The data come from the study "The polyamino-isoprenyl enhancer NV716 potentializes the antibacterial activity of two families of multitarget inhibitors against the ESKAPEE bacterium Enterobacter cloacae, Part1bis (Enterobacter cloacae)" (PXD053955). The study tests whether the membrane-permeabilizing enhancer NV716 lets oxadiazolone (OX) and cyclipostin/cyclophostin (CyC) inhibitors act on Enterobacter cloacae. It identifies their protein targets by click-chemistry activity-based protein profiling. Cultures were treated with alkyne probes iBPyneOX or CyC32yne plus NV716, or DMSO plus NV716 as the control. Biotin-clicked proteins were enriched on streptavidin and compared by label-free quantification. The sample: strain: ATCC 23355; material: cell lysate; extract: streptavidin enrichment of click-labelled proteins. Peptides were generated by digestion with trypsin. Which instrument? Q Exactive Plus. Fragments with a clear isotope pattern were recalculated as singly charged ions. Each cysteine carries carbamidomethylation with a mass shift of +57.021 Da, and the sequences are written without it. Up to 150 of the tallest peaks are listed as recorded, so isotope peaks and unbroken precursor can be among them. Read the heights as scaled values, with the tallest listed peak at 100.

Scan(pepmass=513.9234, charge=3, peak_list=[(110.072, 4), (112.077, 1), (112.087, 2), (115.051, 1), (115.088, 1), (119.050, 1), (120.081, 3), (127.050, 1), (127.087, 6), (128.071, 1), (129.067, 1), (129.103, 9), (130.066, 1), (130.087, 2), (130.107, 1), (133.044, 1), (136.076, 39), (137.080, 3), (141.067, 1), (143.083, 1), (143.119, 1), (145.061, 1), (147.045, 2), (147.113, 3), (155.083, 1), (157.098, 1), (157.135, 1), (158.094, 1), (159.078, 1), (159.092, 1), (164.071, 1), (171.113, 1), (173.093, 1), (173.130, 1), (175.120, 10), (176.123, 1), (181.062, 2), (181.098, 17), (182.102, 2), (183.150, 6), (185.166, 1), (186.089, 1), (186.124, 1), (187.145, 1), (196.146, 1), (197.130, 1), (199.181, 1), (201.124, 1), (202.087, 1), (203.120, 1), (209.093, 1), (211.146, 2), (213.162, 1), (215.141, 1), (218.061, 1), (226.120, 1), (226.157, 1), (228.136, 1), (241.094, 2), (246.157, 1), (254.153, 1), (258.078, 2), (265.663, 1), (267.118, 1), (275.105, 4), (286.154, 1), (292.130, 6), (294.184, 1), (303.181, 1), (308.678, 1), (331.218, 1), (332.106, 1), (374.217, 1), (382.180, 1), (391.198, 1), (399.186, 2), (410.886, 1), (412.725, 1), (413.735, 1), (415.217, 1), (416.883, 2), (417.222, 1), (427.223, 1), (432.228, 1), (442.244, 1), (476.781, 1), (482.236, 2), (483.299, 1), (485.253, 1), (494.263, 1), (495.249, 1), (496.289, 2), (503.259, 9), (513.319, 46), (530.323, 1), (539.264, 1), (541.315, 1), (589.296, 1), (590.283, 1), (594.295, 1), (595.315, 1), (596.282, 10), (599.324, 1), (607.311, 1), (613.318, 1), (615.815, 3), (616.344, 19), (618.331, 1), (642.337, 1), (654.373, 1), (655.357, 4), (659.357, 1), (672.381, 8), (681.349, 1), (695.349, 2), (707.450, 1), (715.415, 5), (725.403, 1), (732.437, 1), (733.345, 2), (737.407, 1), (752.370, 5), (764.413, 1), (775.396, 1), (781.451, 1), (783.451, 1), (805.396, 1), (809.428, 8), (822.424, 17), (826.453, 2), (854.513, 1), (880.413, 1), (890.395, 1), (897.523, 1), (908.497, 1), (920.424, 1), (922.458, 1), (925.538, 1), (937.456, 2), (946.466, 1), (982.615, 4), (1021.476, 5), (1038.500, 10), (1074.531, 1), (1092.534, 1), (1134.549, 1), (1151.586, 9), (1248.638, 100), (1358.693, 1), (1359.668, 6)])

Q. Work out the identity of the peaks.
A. y10 at 1248.638 | immonium Y at 136.076 | y6 at 822.424 | y1 at 175.120 | y8 at 1038.500 | y9 at 1151.586 | internal-PL-CO at 183.150 | y11-NH3 at 1359.668 | b2 at 292.130 | y8-NH3 at 1021.476 | b2-NH3 at 275.105 | immonium Y 13C at 137.080 | y10-H2O 2+ at 615.815 | y7 at 937.456 | internal-PL at 211.146 | y10 3+ at 416.883 | immonium R-NH3 at 112.087 | y6-NH3 at 805.396 | y5-NH3 at 642.337 | y1-NH3 at 158.094 | y10 3+ 13C at 417.222 | internal-QP at 226.120 | internal-LT-H2O at 197.130 | y11-H2O at 1358.693 | internal-PLTD at 427.223 | y7-NH3 at 920.424 | y4 2+ at 265.663 | y4 at 530.323 | internal-LT at 215.141 | y9-NH3 at 1134.549 | internal-PLTDY at 590.283 | y5 at 659.357 | y1 13C at 176.123 | y2 at 331.218 | internal-LT-CO at 187.145

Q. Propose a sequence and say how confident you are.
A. YQPLTDYEAQRR
ID confidence: 0.99
Also possible: none in contention